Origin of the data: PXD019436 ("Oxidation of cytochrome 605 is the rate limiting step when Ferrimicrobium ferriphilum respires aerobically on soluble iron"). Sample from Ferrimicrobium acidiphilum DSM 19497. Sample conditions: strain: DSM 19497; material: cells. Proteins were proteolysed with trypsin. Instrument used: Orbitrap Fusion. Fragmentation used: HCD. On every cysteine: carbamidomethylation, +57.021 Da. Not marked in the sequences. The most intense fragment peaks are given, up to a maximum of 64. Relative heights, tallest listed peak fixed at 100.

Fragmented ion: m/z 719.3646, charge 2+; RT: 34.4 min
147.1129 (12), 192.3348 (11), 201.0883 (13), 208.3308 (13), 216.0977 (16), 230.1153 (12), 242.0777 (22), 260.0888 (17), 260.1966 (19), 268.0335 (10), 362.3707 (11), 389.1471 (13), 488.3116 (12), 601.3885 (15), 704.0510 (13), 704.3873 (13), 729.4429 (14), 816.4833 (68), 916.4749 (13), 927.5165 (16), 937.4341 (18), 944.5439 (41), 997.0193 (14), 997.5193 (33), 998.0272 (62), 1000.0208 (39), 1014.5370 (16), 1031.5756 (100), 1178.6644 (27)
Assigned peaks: 147.1129 -> y1, 260.1966 -> y2, 488.3116 -> y4, 601.3885 -> y5, 729.4429 -> y6, 816.4833 -> y7, 944.5439 -> y8, 1031.5756 -> y9, 260.0888 -> b3, 927.5165 -> y8-17, 1014.5370 -> y9-17, 242.0777 -> b3-18, 389.1471 -> b4-18, 216.0977 -> internal-SQ
Candidates, best first: {"DGSFSQSQLDILK": "99%"}
Monoisotopic mass: 1436.7147 Da
Intensity explained: 56%
Backbone bonds with an ion: 9 of 12
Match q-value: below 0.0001
Taxon: Ferrimicrobium acidiphilum
Order not shown by the fragments: D1-S3, D10-I11